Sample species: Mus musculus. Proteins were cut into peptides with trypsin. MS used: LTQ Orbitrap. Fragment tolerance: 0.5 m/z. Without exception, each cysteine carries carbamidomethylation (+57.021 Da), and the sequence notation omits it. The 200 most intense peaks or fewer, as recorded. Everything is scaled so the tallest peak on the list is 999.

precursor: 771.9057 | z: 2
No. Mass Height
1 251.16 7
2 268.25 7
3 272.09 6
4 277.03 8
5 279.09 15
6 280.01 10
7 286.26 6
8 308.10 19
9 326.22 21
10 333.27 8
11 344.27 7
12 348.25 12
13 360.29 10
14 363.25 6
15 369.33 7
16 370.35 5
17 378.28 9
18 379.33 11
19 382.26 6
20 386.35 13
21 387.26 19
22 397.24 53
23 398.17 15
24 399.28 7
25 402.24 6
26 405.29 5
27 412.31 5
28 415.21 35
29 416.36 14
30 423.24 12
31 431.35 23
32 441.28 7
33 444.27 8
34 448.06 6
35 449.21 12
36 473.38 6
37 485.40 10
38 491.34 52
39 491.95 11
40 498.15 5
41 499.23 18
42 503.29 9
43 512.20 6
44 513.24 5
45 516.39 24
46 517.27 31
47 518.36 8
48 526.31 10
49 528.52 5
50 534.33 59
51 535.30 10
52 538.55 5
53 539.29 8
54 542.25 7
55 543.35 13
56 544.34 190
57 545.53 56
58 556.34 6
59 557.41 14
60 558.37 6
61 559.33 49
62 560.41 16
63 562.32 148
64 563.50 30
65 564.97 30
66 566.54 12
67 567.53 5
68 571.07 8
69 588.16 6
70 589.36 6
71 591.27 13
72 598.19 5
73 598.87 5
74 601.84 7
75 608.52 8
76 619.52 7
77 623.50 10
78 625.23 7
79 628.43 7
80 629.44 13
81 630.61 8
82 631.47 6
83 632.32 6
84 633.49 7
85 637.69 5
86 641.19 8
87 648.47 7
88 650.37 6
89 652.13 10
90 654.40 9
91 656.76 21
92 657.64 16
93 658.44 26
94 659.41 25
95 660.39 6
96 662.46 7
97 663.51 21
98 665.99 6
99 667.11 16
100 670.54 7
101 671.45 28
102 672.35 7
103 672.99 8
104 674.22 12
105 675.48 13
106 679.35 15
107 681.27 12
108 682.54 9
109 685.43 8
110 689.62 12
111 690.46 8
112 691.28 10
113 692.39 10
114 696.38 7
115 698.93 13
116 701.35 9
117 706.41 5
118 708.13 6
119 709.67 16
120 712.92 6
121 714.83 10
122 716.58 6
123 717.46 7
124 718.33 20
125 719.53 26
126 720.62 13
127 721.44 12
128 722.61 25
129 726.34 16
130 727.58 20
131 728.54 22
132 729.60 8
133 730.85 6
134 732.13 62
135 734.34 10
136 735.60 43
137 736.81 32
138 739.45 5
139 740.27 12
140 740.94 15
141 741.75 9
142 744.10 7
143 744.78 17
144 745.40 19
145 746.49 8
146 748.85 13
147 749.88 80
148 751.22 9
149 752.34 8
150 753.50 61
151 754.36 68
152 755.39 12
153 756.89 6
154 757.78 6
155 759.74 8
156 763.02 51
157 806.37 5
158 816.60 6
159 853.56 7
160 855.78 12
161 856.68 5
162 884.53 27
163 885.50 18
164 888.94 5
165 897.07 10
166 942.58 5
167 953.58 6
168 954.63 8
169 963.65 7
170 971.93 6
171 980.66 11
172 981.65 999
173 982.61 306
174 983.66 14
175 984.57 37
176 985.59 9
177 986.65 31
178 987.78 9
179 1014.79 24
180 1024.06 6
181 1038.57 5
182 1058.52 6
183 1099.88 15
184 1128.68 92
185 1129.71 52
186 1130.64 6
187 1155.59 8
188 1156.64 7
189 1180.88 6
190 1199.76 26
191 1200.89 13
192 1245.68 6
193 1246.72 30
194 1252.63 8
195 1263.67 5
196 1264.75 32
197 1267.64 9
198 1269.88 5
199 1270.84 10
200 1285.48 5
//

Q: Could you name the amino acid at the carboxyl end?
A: K, lysine.

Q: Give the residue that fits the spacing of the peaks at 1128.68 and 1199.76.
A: The gap is 71.08, which matches alanine (A), residue mass 71.04.

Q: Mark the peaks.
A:
559.33 → y(5)
658.44 → y(6)
884.53 → y(8)
981.65 → y(9)
491.34 → y(9)++
1128.68 → y(10)
564.97 → y(10)++
1199.76 → y(11)
415.21 → b(4)
562.32 → b(5)
659.41 → b(6)
984.57 → b(9)
326.22 → b(3)-H2O
397.24 → b(4)-H2O
544.34 → b(5)-H2O
534.33 → a(5)
763.02 → precursor-H2O++
398.17 → b(4)-H2O M+1
416.36 → b(4) M+1
545.53 → b(5)-H2O M+1
560.41 → y(5) M+1
563.50 → b(5) M+1
660.39 → b(6) M+1
982.61 → y(9) M+1
985.59 → b(9) M+1
1129.71 → y(10) M+1
1200.89 → y(11) M+1

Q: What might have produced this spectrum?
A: ETLAFPPEVPVSEK
ID confidence: 0.99

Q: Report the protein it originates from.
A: Serine/threonine-protein kinase 38-like (Stk38l, Q7TSE6), residues 340 to 353.

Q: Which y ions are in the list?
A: y5, y6, y8, y9, y10 and y11.

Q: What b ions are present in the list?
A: b4, b5, b6 and b9.